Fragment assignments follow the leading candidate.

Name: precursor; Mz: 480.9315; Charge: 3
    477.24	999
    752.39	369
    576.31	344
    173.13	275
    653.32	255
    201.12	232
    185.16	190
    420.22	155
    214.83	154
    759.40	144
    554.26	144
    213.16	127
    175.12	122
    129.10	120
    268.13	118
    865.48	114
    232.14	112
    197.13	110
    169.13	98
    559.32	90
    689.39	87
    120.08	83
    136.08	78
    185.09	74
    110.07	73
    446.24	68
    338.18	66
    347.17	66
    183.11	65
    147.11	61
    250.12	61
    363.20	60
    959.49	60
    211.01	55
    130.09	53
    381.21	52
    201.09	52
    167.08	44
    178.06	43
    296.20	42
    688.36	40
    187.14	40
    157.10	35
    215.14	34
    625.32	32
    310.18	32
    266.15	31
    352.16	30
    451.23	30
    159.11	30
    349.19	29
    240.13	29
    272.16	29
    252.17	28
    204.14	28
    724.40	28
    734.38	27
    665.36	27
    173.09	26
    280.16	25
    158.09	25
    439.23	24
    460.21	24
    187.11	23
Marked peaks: {"y5": 477.24, "b7": 752.39, "y6": 576.31, "b6": 653.32, "internal VL-CO": 185.16, "y4": 420.22, "b5": 554.26, "internal VL": 213.16, "y1": 175.12, "internal VG-CO": 129.10, "b8": 865.48, "internal TI-H2O": 197.13, "y7": 689.39, "imm H": 110.07, "y3": 363.20, "internal TI-CO": 187.14, "internal VG": 157.10, "internal TI": 215.14, "internal HDV": 352.16, "internal HDVV": 451.23, "a7": 724.40, "b7-H2O": 734.38, "y1-NH3": 158.09, "b4": 439.23, "y5-NH3": 460.21}
Assignment: STIHDVVLVGGSTR (98%)
PTMs: none | Theoretical neutral mass: 1439.7732 Da | Intensity explained: 57% | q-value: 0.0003 | Source protein: Uncharacterized protein (LOC100825082, I1GLJ6) | Residues: 336-349 | Protein's organism: Brachypodium distachyon | Observed mass: 1439.773 Da | Residues the ladder does not order: S1-H4, S12-T13

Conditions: The sample is from Brachypodium distachyon. The protein sample was treated with trypsin for digestion. Instrument = Q Exactive HF. Fragments with a clear isotope pattern were recalculated as singly charged ions.